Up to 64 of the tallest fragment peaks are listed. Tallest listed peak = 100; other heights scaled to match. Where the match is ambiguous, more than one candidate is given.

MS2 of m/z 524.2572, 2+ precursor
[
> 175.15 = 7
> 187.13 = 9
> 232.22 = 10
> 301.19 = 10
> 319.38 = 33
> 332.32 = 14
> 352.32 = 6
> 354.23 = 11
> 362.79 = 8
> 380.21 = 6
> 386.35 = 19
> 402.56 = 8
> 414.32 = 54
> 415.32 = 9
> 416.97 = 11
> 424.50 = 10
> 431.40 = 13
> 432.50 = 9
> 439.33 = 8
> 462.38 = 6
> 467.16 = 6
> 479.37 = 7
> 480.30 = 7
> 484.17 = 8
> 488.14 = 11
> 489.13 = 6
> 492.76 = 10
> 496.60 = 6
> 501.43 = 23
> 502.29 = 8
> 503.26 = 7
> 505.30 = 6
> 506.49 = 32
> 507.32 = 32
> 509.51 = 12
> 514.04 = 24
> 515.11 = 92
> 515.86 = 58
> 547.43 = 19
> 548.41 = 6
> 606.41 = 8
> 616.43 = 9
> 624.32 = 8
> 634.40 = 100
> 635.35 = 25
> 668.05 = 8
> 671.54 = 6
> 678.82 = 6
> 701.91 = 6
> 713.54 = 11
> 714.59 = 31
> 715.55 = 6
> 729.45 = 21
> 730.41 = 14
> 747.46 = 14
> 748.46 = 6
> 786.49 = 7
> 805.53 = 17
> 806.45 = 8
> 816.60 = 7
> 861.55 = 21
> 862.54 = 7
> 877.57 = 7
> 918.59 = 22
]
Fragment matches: {"175.15": "y1 +R", "232.22": "y2 +G", "319.38": "y3 +S", "547.43": "y5 +DI", "634.40": "y6 +S", "747.46": "y7 +I", "861.55": "y8 +N", "431.40": "y8^2", "187.13": "b2 +GE", "301.19": "b3 +N", "414.32": "b4 +I", "501.43": "b5 +S", "729.45": "b7 +DI", "816.60": "b8 +S", "386.35": "a4", "616.43": "b6 or y6-18", "515.11": "parent-18^2", "502.29": "b5 M+1", "548.41": "y5 M+1", "635.35": "y6 M+1", "748.46": "y7 M+1", "862.54": "y8 M+1"}
Proposed peptide: GENISDISGR - almost certain
Mods: none
Error: +0.6 ppm
Intensity explained: 51%
Bond coverage: 7 of 9
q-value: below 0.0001
Observed mass: 1046.500 Da
Residues the ladder does not order: G1-E2, D6-I7

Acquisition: Species in the dataset: Bathymodiolus thermophilus and Bathymodiolus azoricus. Proteolysis: trypsin. Fragments were measured at unit resolution, so match them within 0.5 m/z.